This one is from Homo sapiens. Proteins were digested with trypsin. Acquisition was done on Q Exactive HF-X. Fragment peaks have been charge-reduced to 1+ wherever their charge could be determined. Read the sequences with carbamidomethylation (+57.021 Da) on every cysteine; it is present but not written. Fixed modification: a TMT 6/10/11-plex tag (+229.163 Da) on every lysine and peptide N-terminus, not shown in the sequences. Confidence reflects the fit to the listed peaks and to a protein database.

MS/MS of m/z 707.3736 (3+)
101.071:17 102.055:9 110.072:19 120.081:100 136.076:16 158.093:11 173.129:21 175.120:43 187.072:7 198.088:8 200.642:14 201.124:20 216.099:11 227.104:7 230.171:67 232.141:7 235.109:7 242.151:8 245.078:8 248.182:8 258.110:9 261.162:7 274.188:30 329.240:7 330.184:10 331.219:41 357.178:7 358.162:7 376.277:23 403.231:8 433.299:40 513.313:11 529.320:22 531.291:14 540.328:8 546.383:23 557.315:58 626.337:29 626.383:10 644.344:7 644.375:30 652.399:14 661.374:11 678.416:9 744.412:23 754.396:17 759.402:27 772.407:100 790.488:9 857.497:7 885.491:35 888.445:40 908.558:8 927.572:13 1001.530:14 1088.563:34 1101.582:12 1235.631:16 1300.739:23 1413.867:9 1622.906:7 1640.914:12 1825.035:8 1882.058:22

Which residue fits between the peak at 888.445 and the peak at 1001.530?
Between the peaks lies a gap of 113.085, matching leucine or isoleucine (L/I), for which the residue mass is 113.084.

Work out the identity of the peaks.
175.120 y1, 274.188 y2, 403.231 y3, 531.291 y4, 644.375 y5, 759.402 y6, 888.445 y7, 1001.530 y8, 1088.563 y9, 1235.631 y10, 331.219 b1, 557.315 b3, 644.344 b4, 772.407 b5, 885.491 b6, 158.093 y1-NH3, 626.337 b4-H2O, 754.396 b5-H2O, 1101.582 b8-H2O, 529.320 a3, 744.412 a5, 857.497 a6, 173.129 SI-CO internal, 198.088 SQ-H2O internal, 201.124 SI internal, 216.099 SQ internal, 227.104 PE internal, 235.109 FS internal, 242.151 QL internal, 245.078 ED internal, 258.110 QE internal, 261.162 LF internal, 357.178 DIQ internal, 358.162 IED internal, 101.071 imm Q, 102.055 imm E, 120.081 imm F, 230.171 whole tag

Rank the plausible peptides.
TPESQLFSIEDIQEVR
Probability correct: 0.99

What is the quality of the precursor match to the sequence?
A theoretical m/z of 707.3739 puts the error at -0.5 ppm.